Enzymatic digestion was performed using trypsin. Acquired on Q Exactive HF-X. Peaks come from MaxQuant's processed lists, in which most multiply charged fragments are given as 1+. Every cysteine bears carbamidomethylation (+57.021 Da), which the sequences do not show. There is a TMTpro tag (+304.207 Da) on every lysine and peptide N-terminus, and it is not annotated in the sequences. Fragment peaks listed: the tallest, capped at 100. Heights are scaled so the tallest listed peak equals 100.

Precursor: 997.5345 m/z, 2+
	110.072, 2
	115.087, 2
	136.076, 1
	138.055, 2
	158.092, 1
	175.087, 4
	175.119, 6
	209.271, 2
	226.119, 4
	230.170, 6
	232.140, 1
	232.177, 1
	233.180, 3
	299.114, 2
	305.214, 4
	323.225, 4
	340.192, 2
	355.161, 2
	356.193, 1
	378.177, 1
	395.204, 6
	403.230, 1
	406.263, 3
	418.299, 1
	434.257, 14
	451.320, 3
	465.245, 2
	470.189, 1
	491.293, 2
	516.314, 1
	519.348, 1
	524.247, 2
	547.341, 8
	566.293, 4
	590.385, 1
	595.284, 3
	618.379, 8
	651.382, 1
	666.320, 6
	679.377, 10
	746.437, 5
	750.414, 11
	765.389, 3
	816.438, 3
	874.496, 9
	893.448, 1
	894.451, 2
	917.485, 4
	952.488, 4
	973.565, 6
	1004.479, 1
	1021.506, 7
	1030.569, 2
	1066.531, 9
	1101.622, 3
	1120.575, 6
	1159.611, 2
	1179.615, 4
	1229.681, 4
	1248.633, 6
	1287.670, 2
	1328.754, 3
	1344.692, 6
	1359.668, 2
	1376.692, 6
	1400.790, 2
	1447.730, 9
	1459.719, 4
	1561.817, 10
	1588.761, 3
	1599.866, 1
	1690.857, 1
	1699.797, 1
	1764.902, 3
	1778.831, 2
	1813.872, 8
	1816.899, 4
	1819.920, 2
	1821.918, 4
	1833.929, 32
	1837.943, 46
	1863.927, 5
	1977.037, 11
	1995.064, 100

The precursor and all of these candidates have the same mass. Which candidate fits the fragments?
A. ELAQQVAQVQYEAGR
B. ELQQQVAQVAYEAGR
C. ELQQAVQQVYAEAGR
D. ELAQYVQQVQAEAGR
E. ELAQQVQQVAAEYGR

The answer is E, ELAQQVQQVAAEYGR.

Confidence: 99%
Ion assignments:
175.119 y_1
232.140 y_2
395.204 y_3
524.247 y_4
595.284 y_5
666.320 y_6
765.389 y_7
893.448 y_8
1021.506 y_9
1120.575 y_10
1248.633 y_11
1376.692 y_12
1447.730 y_13
434.257 b_1
547.341 b_2
618.379 b_3
746.437 b_4
874.496 b_5
973.565 b_6
1101.622 b_7
1229.681 b_8
1328.754 b_9
1599.866 b_12
158.092 y_1-NH3
378.177 y_3-NH3
1004.479 y_9-NH3
1359.668 y_12-NH3
406.263 a_1
519.348 a_2
590.385 a_3
356.193 int. QQV
136.076 immonium Y
305.214 whole tag